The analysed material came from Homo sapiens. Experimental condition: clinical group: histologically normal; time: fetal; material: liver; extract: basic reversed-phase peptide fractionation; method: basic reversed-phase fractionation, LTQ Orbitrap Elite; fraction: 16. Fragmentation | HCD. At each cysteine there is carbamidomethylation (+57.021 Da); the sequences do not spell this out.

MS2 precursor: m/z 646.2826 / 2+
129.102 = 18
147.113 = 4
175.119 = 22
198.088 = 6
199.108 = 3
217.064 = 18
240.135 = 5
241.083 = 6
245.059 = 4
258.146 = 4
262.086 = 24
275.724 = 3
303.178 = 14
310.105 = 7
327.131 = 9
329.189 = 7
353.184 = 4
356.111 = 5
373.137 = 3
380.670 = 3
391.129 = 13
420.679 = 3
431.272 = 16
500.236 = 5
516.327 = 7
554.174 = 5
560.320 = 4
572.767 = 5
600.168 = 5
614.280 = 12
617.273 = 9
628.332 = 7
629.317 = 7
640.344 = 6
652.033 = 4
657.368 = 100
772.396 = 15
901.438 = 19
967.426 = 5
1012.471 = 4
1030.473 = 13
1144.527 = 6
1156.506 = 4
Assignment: M(+15.99)NEEDPEKQR, 99%
Chemical formula: C50H82N16O22S
Precursor mass error: -0.3 ppm
Matched intensity: 70%
Bond coverage: 9 of 9
Fragment assignments:
129.102 = 18 <n/a>
147.113 = 4 <n/a>
175.119 = 22 <y1>
198.088 = 6 <b2-CH4SO>
199.108 = 3 <n/a>
217.064 = 18 <n/a>
240.135 = 5 <EK-H2O internal>
241.083 = 6 <n/a>
245.059 = 4 <b2-NH3>
258.146 = 4 <EK internal>
262.086 = 24 <b2>
275.724 = 3 <n/a>
303.178 = 14 <y2>
310.105 = 7 <n/a>
327.131 = 9 <b3-CH4SO>
329.189 = 7 <y5++>
353.184 = 4 <n/a>
356.111 = 5 <n/a>
373.137 = 3 <NEE internal>
380.670 = 3 <n/a>
391.129 = 13 <b3>
420.679 = 3 <n/a>
431.272 = 16 <y3>
500.236 = 5 <n/a>
516.327 = 7 <n/a>
554.174 = 5 <n/a>
560.320 = 4 <y4>
572.767 = 5 <y9++>
600.168 = 5 <n/a>
614.280 = 12 <precursor-CH4SO++>
617.273 = 9 <n/a>
628.332 = 7 <n/a>
629.317 = 7 <n/a>
640.344 = 6 <y5-NH3>
652.033 = 4 <n/a>
657.368 = 100 <y5>
772.396 = 15 <y6>
901.438 = 19 <y7>
967.426 = 5 <n/a>
1012.471 = 4 <y8-H2O>
1030.473 = 13 <y8>
1144.527 = 6 <y9>
1156.506 = 4 <n/a>